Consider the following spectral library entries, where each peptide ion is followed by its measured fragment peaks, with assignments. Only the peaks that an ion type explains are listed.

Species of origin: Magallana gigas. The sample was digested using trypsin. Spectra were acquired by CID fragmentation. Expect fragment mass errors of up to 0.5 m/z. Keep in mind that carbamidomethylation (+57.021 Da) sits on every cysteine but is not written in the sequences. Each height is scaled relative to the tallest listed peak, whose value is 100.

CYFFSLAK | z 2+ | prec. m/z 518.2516
218.2:3 [y2]
296.2:37 [a2]
324.2:18 [b2]
331.4:3 [y3]
418.4:11 [y4]
419.3:3 [y4 13C]
443.2:3 [a3]
471.3:12 [b3]
472.3:3 [b3 13C]
509.5:100 [p-H2O++]
565.4:25 [y5]
566.4:8 [y5 13C]
712.5:82 [y6]
713.5:27 [y6 13C]
Conf.: highly likely, 95%

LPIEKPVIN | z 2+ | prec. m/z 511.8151
183.1:4 [a2]
211.1:6 [b2]
246.2:2 [y2]
324.3:2 [b3]
406.9:7 [y7++]
445.9:13 [b8++]
453.3:4 [b4]
454.4:1 [b4 13C]
455.4:100 [y8++]
570.3:7 [y5]
571.3:2 [y5 13C]
681.4:2 [y6-H2O]
699.4:15 [y6]
700.4:4 [y6 13C]
777.5:7 [b7]
778.5:3 [b7 13C]
812.5:19 [y7]
813.5:8 [y7 13C]
890.5:11 [b8]
909.5:3 [y8]
Conf.: almost certain, 99%

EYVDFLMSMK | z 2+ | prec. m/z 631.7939
265.2:6 [a2]
275.2:6 [b2-H2O]
278.2:6 [y2]
293.1:9 [b2]
365.3:66 [y3]
374.2:21 [b3-H2O]
485.7:27 [y8++]
489.2:61 [b4-H2O]
496.2:69 [y4]
497.2:7 [y4 13C]
591.2:6 [y5-H2O]
609.3:100 [y5]
610.3:14 [y5 13C]
636.3:18 [b5-H2O]
749.3:77 [b6-H2O]
750.4:11 [b6-H2O 13C]
756.4:43 [y6]
757.4:8 [y6 13C]
767.4:7 [b6]
871.4:95 [y7]
872.4:15 [y7 13C]
880.3:34 [b7-H2O]
881.2:7 [b7-H2O 13C]
898.4:8 [b7]
970.4:33 [y8]
Conf.: almost certain, 99%